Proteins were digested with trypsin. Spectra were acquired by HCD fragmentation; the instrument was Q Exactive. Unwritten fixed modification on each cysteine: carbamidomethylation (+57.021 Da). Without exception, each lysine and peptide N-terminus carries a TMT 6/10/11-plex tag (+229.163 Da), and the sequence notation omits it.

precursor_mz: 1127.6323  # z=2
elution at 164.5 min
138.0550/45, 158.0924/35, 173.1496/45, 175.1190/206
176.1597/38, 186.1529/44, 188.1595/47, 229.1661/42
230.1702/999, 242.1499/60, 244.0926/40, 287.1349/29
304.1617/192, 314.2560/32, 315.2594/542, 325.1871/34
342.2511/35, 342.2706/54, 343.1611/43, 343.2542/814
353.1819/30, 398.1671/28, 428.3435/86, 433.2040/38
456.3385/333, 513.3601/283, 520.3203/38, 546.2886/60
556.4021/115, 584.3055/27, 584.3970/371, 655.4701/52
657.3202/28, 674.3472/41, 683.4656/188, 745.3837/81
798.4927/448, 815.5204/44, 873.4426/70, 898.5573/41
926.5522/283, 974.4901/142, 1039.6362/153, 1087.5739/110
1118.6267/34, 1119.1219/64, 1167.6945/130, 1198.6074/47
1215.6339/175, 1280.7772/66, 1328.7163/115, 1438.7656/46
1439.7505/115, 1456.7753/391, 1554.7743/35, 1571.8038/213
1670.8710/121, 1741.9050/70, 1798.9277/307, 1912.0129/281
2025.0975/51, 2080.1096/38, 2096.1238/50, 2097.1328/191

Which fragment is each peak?
y1-17 = 158.0924, y1 = 175.1190, cleaved tag = 230.1702, int QI = 242.1499, int DQ = 244.0926, y2-17 = 287.1349, y2 = 304.1617, a1 = 315.2594, int VDQ = 343.1611, b1 = 343.2542, a2 = 428.3435, y3 = 433.2040, b2 = 456.3385, b3 = 513.3601, y4 = 546.2886, a4 = 556.4021, b4 = 584.3970, a5 = 655.4701, y5-17 = 657.3202, y5 = 674.3472, b5 = 683.4656, y6 = 745.3837, b6 = 798.4927, y7 = 873.4426, a7 = 898.5573, b7 = 926.5522, y8 = 974.4901, b8 = 1039.6362, y9 = 1087.5739, p-18^2+ = 1118.6267, p-17^2+ = 1119.1219, b9 = 1167.6945, y10-17 = 1198.6074, y10 = 1215.6339, b10 = 1280.7772, y11 = 1328.7163, y12-18 = 1438.7656, y12-17 = 1439.7505, y12 = 1456.7753, y13-17 = 1554.7743, y13 = 1571.8038, y14 = 1670.8710, y15 = 1741.9050, y16 = 1798.9277, y17 = 1912.0129

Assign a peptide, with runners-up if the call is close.
IIGAVDQIQLTQAQLEER
Estimated probability: 0.99

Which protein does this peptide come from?
Caveolae-associated protein 1 (CAVIN1, Q6NZI2), residues 61 to 78.

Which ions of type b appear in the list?
b1, b2, b3, b4, b5, b6, b7, b8, b9 and b10.

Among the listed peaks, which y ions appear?
y1, y2, y3, y4, y5, y6, y7, y8, y9, y10, y11, y12, y13, y14, y15, y16 and y17.